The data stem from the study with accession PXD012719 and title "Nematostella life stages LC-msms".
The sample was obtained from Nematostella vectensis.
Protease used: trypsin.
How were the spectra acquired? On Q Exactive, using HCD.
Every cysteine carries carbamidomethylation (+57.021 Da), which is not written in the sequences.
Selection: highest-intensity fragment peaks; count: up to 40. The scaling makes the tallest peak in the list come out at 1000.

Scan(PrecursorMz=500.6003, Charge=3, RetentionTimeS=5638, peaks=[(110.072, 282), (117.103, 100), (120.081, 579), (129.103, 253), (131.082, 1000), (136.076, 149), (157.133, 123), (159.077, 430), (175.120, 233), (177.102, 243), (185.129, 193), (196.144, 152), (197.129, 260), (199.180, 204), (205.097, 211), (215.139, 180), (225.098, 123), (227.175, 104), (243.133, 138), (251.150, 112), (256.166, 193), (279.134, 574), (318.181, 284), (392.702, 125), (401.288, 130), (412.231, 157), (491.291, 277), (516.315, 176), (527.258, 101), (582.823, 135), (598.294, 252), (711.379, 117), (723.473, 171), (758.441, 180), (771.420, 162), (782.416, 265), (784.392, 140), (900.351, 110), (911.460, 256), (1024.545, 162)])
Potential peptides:
- SAGFLLEALADHQK | 0.99
Mods: none
Formula: C67H106N18O21
Calculated monoisotopic mass: 1498.7780 Da
Share of listed intensity explained: 48%
Bonds covered: 8 of 13
From protein: Steroid 5-alpha reductase C-terminal domain-containing protein (NEMVEDRAFT_v1g182482, A7RVP1)
Location: 140-153
Organism: Nematostella vectensis
Cleavage: one end was not made by the enzyme
Order not shown by the fragments: S1-A2, G3-L5, H12-K14
Fragment annotation: 110.072 immonium H, 120.081 immonium F, 129.103 y1-18, 131.082 a2, 159.077 b2, 256.166 int ALA, 318.181 int GFL, 412.231 y3, 527.258 y4, 598.294 y5, 711.379 y6, 782.416 y7, 911.460 y8, 1024.545 y9